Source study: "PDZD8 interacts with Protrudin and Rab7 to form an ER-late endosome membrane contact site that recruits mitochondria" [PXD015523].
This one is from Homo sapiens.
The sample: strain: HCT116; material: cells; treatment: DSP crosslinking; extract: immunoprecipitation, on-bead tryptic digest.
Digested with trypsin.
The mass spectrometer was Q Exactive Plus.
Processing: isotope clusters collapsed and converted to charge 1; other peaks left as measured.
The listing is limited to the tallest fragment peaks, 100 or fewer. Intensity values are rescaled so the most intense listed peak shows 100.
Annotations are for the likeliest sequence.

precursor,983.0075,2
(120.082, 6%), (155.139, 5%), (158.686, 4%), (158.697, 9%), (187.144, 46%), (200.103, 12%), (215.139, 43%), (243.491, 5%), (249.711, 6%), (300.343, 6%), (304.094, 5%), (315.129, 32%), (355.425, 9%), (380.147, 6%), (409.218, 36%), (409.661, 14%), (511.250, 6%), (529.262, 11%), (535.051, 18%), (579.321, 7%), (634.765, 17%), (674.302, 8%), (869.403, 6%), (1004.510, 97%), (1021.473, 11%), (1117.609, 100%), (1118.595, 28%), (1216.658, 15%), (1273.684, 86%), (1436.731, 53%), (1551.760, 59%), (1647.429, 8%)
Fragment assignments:
- y3, 409.218
- y5, 579.321
- y9, 1004.510
- y10, 1117.609
- y11, 1216.658
- y12, 1273.684
- y13, 1436.731
- y14, 1551.760
- b2, 215.139
- b5, 529.262
- b5-18, 511.250
- b6-18, 674.302
- a2, 187.144
- AQ internal, 200.103
- AQD internal, 315.129
- immonium F, 120.082
Leading candidate: TIAQDYGVLKAD(-h2o)EGISFR
Posterior probability: 0.55
Other contenders: TIAQDYGVLKADE(-h2o)GISFR 0.25; anything else 0.20
Source protein: Peroxiredoxin-1 (PRDX1, Q06830)
Neutral mass: 1964.000 Da